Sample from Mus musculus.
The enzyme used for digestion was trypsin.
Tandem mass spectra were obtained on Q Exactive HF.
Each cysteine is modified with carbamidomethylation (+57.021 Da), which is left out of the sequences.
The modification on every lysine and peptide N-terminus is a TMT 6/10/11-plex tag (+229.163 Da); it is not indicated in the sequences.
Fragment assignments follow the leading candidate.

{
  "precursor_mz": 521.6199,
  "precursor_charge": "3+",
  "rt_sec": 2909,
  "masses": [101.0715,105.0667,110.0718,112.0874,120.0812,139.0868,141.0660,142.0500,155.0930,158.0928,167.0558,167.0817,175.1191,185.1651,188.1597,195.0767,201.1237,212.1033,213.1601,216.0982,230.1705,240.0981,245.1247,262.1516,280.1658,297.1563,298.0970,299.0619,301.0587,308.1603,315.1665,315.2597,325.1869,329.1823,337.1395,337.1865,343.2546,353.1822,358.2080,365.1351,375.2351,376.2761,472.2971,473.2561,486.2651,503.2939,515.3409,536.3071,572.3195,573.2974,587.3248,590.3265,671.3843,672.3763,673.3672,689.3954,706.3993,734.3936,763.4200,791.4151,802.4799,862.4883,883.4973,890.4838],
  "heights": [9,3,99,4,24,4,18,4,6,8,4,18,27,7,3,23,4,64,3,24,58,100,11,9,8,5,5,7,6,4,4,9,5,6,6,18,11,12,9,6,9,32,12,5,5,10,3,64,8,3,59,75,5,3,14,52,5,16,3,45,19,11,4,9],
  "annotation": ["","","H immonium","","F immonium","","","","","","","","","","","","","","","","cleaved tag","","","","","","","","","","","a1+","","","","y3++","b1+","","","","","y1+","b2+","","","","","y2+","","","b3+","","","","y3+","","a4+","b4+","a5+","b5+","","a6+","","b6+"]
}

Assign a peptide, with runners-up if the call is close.
IEDFGVHCK - near certain